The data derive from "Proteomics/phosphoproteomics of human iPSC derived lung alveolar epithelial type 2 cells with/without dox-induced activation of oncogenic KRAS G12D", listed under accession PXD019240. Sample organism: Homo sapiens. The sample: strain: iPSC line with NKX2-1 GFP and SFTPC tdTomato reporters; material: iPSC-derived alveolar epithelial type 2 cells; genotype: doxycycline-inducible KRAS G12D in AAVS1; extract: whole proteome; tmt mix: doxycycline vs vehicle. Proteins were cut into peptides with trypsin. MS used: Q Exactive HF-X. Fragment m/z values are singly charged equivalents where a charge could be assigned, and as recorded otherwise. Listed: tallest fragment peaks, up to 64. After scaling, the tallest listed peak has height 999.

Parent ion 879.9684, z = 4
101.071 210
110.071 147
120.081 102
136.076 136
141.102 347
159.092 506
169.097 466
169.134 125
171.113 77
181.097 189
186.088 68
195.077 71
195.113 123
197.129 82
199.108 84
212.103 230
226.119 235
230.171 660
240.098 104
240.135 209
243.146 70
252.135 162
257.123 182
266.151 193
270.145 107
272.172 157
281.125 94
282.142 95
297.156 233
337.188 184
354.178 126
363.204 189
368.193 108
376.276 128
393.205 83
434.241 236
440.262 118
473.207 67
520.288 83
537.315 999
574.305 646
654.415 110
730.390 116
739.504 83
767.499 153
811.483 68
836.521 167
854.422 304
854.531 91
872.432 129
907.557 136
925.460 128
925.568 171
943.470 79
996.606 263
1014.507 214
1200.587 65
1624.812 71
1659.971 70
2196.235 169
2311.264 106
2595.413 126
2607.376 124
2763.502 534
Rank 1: K[+229.1629]PAAGLSAAPVPTAPAAGAPLM[+15.9949]DFGNDFVPPAPR, 35%; else K[+229.1629]PAAGLSAAP[+15.9949]VPTAPAAGAPLMDFGNDFVPPAPR, 5%; else [+229.1629]-KPAAGLSAAPVPTAPAAGAPLM[+15.9949]DFGNDFVPPAPR, 5%; else K[+229.1629]PAAGLSAAPVP[+15.9949]TAPAAGAPLMDFGNDFVPPAPR, 5%
Observed mass: 3515.844 Da
Interpreted peaks under the best match:
  120.081 imm(F)
  226.119 internal-GAP
  230.171 cleaved tag
  240.135 internal-PAA
  252.135 internal-PTA-H2O
  266.151 internal-PPA
  270.145 internal-PTA
  272.172 y2
  297.156 internal-PAAG
  363.204 internal-PPAP
  368.193 internal-PAAGA
  440.262 y4
  473.207 internal-PLM[+15.9949]D
  520.288 y5-NH3
  537.315 y5
  654.415 b5
  739.504 a6
  767.499 b6
  836.521 b7-H2O
  854.531 b7
  907.557 b8-H2O
  925.568 b8
  996.606 b9
  1624.812 y15-CH4SO